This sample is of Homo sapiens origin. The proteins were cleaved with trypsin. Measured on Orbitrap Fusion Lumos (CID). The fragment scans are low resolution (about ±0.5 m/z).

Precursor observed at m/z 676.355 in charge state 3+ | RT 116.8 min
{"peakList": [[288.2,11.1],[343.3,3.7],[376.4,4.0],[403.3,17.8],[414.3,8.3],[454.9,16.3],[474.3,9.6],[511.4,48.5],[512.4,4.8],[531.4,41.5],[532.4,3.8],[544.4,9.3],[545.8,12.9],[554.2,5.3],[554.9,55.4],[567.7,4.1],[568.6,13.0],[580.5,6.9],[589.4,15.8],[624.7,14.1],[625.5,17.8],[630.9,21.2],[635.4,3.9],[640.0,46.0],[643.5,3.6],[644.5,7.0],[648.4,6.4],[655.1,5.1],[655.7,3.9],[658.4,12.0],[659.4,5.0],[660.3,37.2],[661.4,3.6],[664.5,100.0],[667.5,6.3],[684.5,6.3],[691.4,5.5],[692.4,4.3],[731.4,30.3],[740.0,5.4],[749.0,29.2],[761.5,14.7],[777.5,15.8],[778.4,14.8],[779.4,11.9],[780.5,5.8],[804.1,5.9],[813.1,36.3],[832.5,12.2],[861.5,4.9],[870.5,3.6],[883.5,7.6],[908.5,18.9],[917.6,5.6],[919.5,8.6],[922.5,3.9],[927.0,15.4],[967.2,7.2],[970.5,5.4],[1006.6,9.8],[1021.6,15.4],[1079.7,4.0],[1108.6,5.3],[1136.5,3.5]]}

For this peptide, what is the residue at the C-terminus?
R, arginine.

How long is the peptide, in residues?
The peptide is 17 residues long.

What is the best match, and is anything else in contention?
1. (+229.16)-TTSEIFLSSTAEGADLR [99%]

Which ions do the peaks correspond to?
554.9: b8++, 511.4: b7++, 640.0: b10-H2O++, 531.4: y5+, 660.3: y6+, 813.1: b14++, 731.4: y7+, 749.0: b12++, 908.5: b6+, 403.3: y3+, 454.9: b6++, 777.5: b13++, 589.4: b9-H2O++, 927.0: b16++, 1021.6: b7+, 761.5: b5+, 545.8: b8-H2O++, 832.5: y8+, 288.2: y2+, 1006.6: y10+, 474.3: y4+, 919.5: y9+, 414.3: b2-H2O+, 648.4: b4+, 684.5: b11++, 804.1: b14-H2O++, 740.0: b12-H2O++, 1108.6: b8+, 861.5: b15-H2O++, 532.4: y5+ isotope, 661.4: y6+ isotope, 870.5: b15++

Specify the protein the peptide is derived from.
Ankyrin repeat and KH domain-containing protein 1 (ANKHD1, Q8IWZ3), residues 120 to 136.